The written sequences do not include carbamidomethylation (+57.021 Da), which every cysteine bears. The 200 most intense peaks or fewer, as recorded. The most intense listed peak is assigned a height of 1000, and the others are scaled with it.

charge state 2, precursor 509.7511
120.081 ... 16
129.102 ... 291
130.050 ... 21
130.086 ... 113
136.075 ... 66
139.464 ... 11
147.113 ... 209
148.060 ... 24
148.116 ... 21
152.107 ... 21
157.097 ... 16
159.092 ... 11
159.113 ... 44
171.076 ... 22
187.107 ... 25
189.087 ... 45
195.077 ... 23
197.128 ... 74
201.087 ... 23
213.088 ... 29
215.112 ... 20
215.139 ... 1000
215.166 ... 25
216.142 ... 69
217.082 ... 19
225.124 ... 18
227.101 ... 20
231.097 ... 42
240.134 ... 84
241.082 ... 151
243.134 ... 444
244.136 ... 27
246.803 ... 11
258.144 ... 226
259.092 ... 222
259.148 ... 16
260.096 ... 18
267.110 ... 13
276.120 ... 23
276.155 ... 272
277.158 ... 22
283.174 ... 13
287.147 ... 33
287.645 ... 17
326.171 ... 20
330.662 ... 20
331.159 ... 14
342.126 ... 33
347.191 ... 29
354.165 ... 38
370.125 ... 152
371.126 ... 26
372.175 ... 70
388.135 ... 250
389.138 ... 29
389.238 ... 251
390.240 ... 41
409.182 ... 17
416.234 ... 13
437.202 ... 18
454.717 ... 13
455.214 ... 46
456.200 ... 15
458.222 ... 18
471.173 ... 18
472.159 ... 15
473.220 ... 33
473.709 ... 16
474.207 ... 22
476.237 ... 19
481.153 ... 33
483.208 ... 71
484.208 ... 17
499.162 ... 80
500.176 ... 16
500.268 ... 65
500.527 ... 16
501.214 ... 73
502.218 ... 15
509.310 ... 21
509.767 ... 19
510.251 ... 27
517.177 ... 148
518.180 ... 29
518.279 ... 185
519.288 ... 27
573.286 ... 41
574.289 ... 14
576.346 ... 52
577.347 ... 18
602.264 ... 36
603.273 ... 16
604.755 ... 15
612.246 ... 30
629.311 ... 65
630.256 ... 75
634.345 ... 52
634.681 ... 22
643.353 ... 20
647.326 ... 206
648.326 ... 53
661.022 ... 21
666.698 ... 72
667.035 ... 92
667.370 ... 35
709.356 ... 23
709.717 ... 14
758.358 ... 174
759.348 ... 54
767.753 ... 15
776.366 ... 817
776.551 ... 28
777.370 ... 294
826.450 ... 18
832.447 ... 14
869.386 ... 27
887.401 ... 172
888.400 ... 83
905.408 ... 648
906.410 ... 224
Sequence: LEEEEIEK - 99%
Elemental formula: C43H71N9O19 | Error: +1.0 ppm | Source protein: Bridging integrator 2 (BIN2, Q9UBW5) | Neutral mass: 1017.488 Da | Peptide ends: one end was not made by the enzyme
Marked peaks: a2 at 215.139 | y6 at 776.366 | y7 at 905.408 | b2 at 243.134 | y6 iso1 at 777.370 | y1-H2O at 129.102 | y2 at 276.155 | y3 at 389.238 | internal EEE at 388.135 | y2-H2O at 258.144 | y7 iso1 at 906.410 | internal EE at 259.092 | y1 at 147.113 | y5 at 647.326 | y4 at 518.279 | y6-H2O at 758.358 | y7-H2O at 887.401 | internal EEE-H2O at 370.125 | internal EE-H2O at 241.082 | internal EEEE at 517.177 | y1-NH3 at 130.086 | y7-H2O iso1 at 888.400 | b5 at 630.256 | b4 at 501.214 | b4-H2O at 483.208 | b3 at 372.175 | a2 iso1 at 216.142 | y4-H2O at 500.268 | y5-H2O at 629.311 | y5 iso1 at 648.326 | internal EE-CO at 231.097 | y3 iso1 at 390.240 | b3-H2O at 354.165 | a5 at 602.264 | a4 at 473.220 | b5-H2O at 612.246 | internal EEEE iso1 at 518.180 | internal EEE iso1 at 389.138 | b2 iso1 at 244.136 | internal EEE-H2O iso1 at 371.126 | y2 iso1 at 277.158 | y1 iso1 at 148.116 | b2-H2O at 225.124 | internal EE iso1 at 260.096 | b4-H2O iso1 at 484.208 | a5 iso1 at 603.273 | y2-H2O iso1 at 259.148 | b4 iso1 at 502.218

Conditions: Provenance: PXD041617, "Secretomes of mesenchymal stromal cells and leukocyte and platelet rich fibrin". Material from Homo sapiens was analysed. Conditions of this sample: material: L-PRF conditioned medium; extract: conditioned medium, 3 kDa ultrafiltration. The peptides come from proteins digested with trypsin. Instrument: LTQ Orbitrap Elite, HCD.